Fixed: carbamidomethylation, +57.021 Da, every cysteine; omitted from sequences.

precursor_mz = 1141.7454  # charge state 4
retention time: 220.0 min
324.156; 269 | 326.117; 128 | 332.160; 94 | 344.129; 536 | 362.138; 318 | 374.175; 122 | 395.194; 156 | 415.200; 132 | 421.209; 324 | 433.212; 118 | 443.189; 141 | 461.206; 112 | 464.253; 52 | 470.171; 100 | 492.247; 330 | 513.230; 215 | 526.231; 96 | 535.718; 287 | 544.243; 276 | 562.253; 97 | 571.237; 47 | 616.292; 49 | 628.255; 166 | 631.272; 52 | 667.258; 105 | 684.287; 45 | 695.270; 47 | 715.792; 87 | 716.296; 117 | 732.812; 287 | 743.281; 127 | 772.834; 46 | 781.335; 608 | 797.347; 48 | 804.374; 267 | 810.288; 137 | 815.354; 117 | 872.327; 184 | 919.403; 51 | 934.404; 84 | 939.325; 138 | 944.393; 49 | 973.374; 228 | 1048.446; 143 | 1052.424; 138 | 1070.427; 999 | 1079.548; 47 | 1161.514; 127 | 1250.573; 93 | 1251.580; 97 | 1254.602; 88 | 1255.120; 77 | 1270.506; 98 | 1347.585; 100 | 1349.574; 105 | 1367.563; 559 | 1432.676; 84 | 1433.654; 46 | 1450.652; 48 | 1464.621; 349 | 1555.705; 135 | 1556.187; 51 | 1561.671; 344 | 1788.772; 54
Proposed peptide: TMVTSTTEPSRCEYLM(ox)ELMTPAACPEPPPEAPTEDDHDEL
Confidence in the match: 50%
Alternative assignments: TMVTSTTEPSRCEYLMELM(ox)TPAACPEPPPEAPTEDDHDEL (confidence 40%)
The doubt is over which residue is modified.
Protein: Glucosidase 2 subunit beta (PRKCSH, P14314) | Species: Homo sapiens | Measured neutral mass: 4562.952 Da
What each peak is, assuming the first:
324.156	internal PEP
332.160	b_3
374.175	internal ELM
395.194	internal PPEA
415.200	b_4-H2O
421.209	internal PEPP
433.212	b_4
492.247	internal PPPEA
513.230	y_4
535.718	y_9++
571.237	y_10++
628.255	y_5
684.287	y_12++
732.812	y_13++
743.281	y_6
781.335	y_14++
872.327	y_7
973.374	y_8
1052.424	y_9-H2O
1070.427	y_9
1270.506	y_11
1367.563	y_12
1464.621	y_13
1561.671	y_14

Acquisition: This sample is of Homo sapiens origin. Recorded for this sample: material: cell line; strain: COV318. Fragmentation = HCD.